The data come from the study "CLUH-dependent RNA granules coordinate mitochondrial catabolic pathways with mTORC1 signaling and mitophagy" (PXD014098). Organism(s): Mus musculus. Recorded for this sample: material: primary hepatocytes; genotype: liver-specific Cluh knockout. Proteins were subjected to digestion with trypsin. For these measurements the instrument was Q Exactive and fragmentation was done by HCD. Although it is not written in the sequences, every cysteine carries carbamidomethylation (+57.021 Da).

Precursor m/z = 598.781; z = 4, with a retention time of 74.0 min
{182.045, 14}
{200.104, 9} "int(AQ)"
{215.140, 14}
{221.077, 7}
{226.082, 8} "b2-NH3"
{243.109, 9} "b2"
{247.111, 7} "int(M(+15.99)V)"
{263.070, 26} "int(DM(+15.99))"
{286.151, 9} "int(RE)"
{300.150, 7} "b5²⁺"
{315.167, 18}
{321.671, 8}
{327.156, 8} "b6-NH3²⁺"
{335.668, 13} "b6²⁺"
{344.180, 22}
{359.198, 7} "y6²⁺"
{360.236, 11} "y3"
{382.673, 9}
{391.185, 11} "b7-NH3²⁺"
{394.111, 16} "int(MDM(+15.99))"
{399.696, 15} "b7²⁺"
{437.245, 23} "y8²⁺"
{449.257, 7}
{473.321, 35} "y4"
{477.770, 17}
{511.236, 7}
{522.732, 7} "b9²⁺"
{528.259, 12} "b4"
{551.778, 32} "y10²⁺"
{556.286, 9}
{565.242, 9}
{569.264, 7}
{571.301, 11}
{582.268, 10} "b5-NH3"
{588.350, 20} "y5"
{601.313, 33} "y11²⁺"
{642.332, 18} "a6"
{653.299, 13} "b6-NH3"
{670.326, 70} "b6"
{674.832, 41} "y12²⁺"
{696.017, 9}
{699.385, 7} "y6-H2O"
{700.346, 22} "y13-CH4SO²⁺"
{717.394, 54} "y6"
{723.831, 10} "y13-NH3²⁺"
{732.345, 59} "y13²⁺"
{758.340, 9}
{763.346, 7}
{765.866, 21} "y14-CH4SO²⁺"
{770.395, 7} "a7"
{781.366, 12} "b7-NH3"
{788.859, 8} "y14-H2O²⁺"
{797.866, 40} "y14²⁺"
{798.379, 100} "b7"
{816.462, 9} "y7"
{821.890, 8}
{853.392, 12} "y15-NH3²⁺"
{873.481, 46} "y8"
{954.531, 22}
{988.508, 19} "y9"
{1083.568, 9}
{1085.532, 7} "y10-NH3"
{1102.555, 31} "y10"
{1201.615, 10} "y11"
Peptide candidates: {"NQREAAQMDM(+15.99)VNDGVEDLRGK": 0.99}
Chemical formula: C94H158N32O37S2 | Theoretical neutral mass: 2391.0907 Da | Intensity explained: 81% | Bonds covered: 16 of 20 | Measured neutral mass: 2391.095 Da | Order not shown by the fragments: N1-Q2, R3-E4, R19-K21